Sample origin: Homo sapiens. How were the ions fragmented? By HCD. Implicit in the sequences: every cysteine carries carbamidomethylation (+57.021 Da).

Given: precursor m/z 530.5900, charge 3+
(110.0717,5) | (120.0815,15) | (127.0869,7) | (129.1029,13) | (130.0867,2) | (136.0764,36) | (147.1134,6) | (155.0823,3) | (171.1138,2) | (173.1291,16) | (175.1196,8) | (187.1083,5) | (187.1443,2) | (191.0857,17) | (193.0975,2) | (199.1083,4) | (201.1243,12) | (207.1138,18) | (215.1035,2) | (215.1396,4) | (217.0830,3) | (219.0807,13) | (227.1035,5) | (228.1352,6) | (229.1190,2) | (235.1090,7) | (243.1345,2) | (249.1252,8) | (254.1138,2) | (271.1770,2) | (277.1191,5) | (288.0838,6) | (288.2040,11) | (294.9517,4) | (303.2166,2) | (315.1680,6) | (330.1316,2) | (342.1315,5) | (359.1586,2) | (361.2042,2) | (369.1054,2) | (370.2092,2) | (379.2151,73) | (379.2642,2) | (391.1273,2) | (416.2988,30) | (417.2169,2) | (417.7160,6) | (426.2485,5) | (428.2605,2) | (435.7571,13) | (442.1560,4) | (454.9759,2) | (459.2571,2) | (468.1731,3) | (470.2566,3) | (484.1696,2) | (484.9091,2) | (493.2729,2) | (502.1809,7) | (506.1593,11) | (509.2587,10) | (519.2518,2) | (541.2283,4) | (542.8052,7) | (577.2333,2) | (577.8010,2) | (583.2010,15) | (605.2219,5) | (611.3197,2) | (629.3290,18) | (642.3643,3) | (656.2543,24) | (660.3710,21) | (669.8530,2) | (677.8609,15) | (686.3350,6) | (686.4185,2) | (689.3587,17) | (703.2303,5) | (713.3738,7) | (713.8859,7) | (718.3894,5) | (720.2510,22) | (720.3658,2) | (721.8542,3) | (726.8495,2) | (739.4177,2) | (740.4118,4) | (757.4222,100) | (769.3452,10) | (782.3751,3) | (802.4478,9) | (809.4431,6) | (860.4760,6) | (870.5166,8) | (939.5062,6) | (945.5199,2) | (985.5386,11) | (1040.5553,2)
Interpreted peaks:
129.1029	y1-H2O+
130.0867	y1-NH3+
147.1134	y1+
155.0823	b2-CH4SO+
187.1083	internal DV-CO
191.0857	a2+
199.1083	internal PE-CO
201.1243	internal DL-CO
215.1035	internal DV
219.0807	b2+
227.1035	internal PE
229.1190	internal DL
288.0838	internal GDD
303.2166	y2+
330.1316	internal DDV
342.1315	internal PED
370.2092	y6-H2O++
379.2151	y6++
391.1273	b4+
416.2988	y3+
435.7571	y7++
442.1560	b5-CH4SO+
493.2729	y8++
506.1593	b5+
509.2587	p-CH4SO+++
541.2283	b6-CH4SO+
542.8052	y9++
577.2333	a6+
605.2219	b6+
611.3197	internal PEDLR
642.3643	y5-H2O+
656.2543	b7-CH4SO+
660.3710	y5+
686.3350	y12++
720.2510	b7+
721.8542	y13++
739.4177	y6-H2O+
757.4222	y6+
870.5166	y7+
985.5386	y8+
Proposed peptide: M[Oxidation]AGDDVDLPEDLRK
Certainty: 99%
PTMs: oxidation on M1
Theoretical neutral mass: 1588.7403 Da
Precursor mass error: +5.0 ppm
Matched intensity: 56%
Bond coverage: 11 of 13
Source protein: Complexin-4 (CPLX4, Q7Z7G2)
Observed mass: 1588.748 Da
Order taken from the database: G3-D4, E10-D11